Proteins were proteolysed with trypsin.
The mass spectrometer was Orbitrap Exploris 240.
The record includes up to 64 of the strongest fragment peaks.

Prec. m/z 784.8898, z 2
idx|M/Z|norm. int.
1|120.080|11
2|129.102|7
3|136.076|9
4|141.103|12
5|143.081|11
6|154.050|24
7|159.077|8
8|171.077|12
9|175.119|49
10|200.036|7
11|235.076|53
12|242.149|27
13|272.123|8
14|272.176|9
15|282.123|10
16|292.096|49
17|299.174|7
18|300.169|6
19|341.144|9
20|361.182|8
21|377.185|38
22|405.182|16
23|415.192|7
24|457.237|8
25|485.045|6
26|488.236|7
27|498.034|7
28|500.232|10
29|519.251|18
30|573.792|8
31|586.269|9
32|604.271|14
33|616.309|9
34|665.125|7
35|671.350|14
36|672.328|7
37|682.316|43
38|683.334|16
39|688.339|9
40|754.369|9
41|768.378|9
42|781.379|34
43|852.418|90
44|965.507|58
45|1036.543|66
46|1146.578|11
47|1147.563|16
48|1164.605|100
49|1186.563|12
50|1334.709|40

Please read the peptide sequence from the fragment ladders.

The precursor at m/z 784.8898, charge 2+, has a neutral mass of 1567.765 Da.

y series, read from the C-terminus, beginning at water plus a proton (19.018):
y1 175.119: +156.101 = R
y 361.182: +186.063 = a gap consistent with W, or A + D, or E + G
y 519.251: +158.069 = a gap consistent with A + S, or G + T
y 682.316: +163.065 = Y
y 781.379: +99.063 = V
y 852.418: +71.039 = A
y 965.507: +113.089 = L/I
y 1036.543: +71.036 = A
y 1164.605: +128.062 = Q
y 1334.709: +170.104 = a gap consistent with A + V, or G + L/I
Between the last y ion and the whole peptide (MH+): 234.06 = a gap consistent with M(+15.99) + S

Take a proton (1.007) as the start and read the b series from the N-terminus:
b2 235.076: +234.069 = a gap consistent with M(+15.99) + S
b3 292.096: +57.020 = G
b4 405.182: +113.086 = L/I
b6 604.271: +199.089 = a gap consistent with A + Q

Reading, N- to C-terminus: [234.069]GLQALAVY[158.069][186.063]R (unresolved stretches are given as masses). L is written for L/I.

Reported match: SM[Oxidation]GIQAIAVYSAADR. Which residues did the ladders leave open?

Gap 234.069 -> SM[Oxidation] (234.067)
Gap 158.069 -> SA (158.069)
Gap 186.063 -> AD (186.064)
The whole peptide comes to 1567.766 Da, against 1567.765 measured.

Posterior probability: 0.99
Annotation: 175.119 = y1 +R; 361.182 = y3 +AD; 519.251 = y5 +SA; 682.316 = y6 +Y; 781.379 = y7 +V; 852.418 = y8 +A; 965.507 = y9 +I; 1036.543 = y10 +A; 1164.605 = y11 +Q; 1334.709 = y13 +GI; 235.076 = b2 +SM[Oxidation]; 292.096 = b3 +G; 405.182 = b4 +I; 604.271 = b6 +QA; 415.192 = y4-NH3; 1146.578 = y11-H2O; 1147.563 = y11-NH3; 573.792 = y11-H2O 2+; 171.077 = b2-CH4SO; 586.269 = b6-H2O; 377.185 = a4; 143.081 = internal AA; 159.077 = internal SA; 242.149 = internal IQ; 299.174 = internal GIQ; 136.076 = imm. Y